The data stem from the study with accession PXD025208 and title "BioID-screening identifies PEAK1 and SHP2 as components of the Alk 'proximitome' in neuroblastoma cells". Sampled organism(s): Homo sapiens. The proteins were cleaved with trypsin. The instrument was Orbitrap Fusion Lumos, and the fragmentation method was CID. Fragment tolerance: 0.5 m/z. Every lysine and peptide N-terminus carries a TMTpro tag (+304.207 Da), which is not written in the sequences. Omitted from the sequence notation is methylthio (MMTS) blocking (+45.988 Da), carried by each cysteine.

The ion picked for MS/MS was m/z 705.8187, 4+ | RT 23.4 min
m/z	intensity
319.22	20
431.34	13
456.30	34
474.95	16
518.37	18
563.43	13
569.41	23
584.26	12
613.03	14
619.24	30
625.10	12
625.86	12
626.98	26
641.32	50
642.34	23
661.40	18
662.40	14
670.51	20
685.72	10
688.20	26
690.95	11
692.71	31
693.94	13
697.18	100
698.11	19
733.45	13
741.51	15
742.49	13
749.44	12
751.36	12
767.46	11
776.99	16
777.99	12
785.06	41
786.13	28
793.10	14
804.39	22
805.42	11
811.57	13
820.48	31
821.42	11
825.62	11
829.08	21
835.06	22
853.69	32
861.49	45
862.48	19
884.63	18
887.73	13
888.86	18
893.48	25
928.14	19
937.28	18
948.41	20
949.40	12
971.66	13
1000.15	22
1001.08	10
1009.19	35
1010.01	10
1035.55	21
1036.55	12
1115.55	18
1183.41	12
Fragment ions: none
Proposed peptide: unknown